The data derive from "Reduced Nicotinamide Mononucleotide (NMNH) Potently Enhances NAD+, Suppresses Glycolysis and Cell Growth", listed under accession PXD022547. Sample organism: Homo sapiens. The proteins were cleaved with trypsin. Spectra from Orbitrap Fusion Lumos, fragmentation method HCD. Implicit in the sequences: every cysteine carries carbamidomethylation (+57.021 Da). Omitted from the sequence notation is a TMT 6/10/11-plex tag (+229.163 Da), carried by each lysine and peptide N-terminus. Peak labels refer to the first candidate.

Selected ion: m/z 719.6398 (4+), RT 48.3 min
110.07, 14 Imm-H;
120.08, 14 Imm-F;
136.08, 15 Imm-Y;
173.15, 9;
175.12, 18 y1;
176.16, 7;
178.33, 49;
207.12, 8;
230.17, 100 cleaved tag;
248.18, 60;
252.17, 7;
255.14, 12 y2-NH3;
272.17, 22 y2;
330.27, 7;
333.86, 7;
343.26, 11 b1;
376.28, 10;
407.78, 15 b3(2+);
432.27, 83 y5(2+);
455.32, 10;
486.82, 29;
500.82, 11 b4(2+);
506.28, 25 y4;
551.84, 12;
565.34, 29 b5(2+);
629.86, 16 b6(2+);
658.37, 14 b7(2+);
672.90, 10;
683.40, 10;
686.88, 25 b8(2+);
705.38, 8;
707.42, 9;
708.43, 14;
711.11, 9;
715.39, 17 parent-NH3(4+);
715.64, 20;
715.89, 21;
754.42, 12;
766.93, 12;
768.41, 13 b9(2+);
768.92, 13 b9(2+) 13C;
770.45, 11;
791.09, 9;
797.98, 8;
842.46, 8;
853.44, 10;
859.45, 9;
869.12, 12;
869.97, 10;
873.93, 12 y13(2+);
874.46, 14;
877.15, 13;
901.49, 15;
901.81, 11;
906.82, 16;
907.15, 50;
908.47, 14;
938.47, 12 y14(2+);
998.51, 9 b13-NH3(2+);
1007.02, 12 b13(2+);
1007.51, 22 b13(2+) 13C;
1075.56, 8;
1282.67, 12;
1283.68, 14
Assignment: LKNWEEGGYFNTDKPHPR
Probability: 0.99
Modifications: only the fixed ones; Formula: C123[13C]12H202N31[15N]3O35; Error: -2.9 ppm; Backbone bonds with an ion: 12 of 17; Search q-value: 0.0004; From protein: Fatty acid CoA ligase Acsl3 (ACSL3, O95573); Protein positions: 508-525; Residues whose order the peaks leave open: K2-N3, F10-D13, P15-H16